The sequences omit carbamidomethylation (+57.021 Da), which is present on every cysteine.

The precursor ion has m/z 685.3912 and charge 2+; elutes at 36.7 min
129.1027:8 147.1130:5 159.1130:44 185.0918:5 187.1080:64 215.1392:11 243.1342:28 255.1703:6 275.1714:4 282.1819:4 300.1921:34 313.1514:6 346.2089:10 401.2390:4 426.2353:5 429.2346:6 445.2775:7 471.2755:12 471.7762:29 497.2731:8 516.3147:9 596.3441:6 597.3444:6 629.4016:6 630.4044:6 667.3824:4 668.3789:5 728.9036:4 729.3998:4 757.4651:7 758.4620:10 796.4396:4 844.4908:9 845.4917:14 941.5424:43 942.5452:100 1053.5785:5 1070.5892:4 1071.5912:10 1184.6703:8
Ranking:
1. SVLEPSGALAVAGAK | 99%
Elemental formula: C60H104N16O20
Calculated monoisotopic mass: 1368.7613 Da
Order taken from the database: S1-V2, G7-A8, G13-A14
Peak labels:
129.1027 8 y1-H2O
147.1130 5 y1
159.1130 44 a2
185.0918 5 internal PS
187.1080 64 b2
215.1392 11 internal LE-CO
243.1342 28 internal LE
255.1703 6 n/a
275.1714 4 y3
282.1819 4 b3-H2O
300.1921 34 b3
313.1514 6 internal PSGA
346.2089 10 y4
401.2390 4 a4
426.2353 5 internal PSGAL
429.2346 6 b4
445.2775 7 y5
471.2755 12 y11++
471.7762 29 n/a
497.2731 8 internal PSGALA
516.3147 9 y6
596.3441 6 n/a
597.3444 6 n/a
629.4016 6 y7
630.4044 6 n/a
667.3824 4 n/a
668.3789 5 n/a
728.9036 4 n/a
729.3998 4 n/a
757.4651 7 y9
758.4620 10 n/a
796.4396 4 n/a
844.4908 9 y10
845.4917 14 n/a
941.5424 43 y11
942.5452 100 n/a
1053.5785 5 n/a
1070.5892 4 y12
1071.5912 10 n/a
1184.6703 8 n/a

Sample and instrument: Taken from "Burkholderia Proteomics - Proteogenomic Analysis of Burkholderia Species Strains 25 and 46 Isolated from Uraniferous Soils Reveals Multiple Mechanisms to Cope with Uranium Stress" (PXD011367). The specimen is from Burkholderia sp. H5.7(2011). Recorded for this sample: strain: SRS-46; genome: SAMN08567954; material: cells; treatment: untreated (no uranium); dose: 0 µM uranium; time: 1 day; medium: 4 M medium with 0.04% yeast extract. Protease: trypsin. Measurements were performed with Q Exactive as the instrument.